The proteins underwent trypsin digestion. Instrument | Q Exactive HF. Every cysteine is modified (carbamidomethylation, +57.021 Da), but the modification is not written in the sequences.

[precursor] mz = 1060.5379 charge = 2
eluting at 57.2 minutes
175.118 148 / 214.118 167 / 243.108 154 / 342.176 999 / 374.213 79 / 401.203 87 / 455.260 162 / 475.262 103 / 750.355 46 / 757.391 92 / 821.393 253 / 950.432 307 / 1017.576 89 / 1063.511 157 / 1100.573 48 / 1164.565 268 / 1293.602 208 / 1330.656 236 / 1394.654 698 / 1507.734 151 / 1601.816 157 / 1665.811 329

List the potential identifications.
VNQIGTLTETLEAM(ox)QTAQR
Confidence: near certain
Other candidates: n/a

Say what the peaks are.
175.118 is y1 | 214.118 is b2 | 243.108 is internal NQ | 342.176 is b3 | 374.213 is y3 | 455.260 is b4 | 475.262 is y4 | 750.355 is y6 | 757.391 is y7-CH4SO | 821.393 is y7 | 950.432 is y8 | 1063.511 is y9 | 1100.573 is y10-CH4SO | 1164.565 is y10 | 1293.602 is y11 | 1330.656 is y12-CH4SO | 1394.654 is y12 | 1507.734 is y13 | 1601.816 is y15-CH4SO | 1665.811 is y15

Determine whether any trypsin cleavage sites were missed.
No.